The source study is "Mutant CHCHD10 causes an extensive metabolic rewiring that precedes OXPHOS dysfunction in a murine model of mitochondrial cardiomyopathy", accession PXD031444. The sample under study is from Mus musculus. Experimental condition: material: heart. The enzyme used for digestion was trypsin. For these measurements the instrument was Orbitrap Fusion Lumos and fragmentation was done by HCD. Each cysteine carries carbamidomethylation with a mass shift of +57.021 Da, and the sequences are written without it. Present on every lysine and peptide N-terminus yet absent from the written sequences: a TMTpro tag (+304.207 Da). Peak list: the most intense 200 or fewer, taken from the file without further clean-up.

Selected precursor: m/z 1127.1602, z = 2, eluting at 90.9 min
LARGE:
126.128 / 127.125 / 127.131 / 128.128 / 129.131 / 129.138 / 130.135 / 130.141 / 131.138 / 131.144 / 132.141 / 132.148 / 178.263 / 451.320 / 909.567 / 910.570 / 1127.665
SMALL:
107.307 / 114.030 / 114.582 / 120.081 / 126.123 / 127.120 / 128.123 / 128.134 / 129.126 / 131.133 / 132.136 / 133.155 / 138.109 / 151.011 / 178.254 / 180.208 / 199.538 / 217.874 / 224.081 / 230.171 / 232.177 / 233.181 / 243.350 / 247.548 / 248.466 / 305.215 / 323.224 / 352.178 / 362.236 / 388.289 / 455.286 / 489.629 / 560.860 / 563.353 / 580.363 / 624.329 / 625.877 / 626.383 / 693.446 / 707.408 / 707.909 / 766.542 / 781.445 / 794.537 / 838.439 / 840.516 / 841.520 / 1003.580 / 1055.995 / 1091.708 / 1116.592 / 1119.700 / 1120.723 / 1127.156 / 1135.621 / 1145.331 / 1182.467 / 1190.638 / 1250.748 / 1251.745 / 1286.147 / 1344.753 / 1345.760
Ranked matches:
1. GKDPLMYFIEK	99%
Theoretical neutral mass: 2252.3060 Da; Error: -0.1 ppm; Backbone bonds with an ion: 9 of 10; Organism: Mus musculus; Order not fixed by the main ion series: P4-L5
Matched peaks:
| m/z | ion |
|---|---|
| 120.081 | immonium F |
| 126.123 | reporter ion |
| 126.128 | reporter ion |
| 127.120 | reporter ion |
| 127.125 | reporter ion |
| 127.131 | reporter ion |
| 128.123 | reporter ion |
| 128.128 | reporter ion |
| 128.134 | reporter ion |
| 129.126 | reporter ion |
| 129.131 | reporter ion |
| 129.138 | reporter ion |
| 130.135 | reporter ion |
| 130.141 | reporter ion |
| 131.133 | reporter ion |
| 131.138 | reporter ion |
| 131.144 | reporter ion |
| 132.136 | reporter ion |
| 132.141 | reporter ion |
| 132.148 | reporter ion |
| 133.155 | reporter ion |
| 305.215 | whole tag |
| 362.236 | b1 |
| 451.320 | y1 |
| 580.363 | y2 |
| 625.877 | b6²⁺ |
| 626.383 | b6²⁺ isotope |
| 693.446 | y3 |
| 707.408 | b7²⁺ |
| 707.909 | b7²⁺ isotope |
| 766.542 | a2 |
| 794.537 | b2 |
| 840.516 | y4 |
| 841.520 | y4 isotope |
| 909.567 | b3 |
| 910.570 | b3 isotope |
| 1003.580 | y5 |
| 1091.708 | a5 |
| 1119.700 | b5 |
| 1127.156 | parent²⁺ |
| 1250.748 | b6 |
| 1251.745 | b6 isotope |
| 1344.753 | y8 |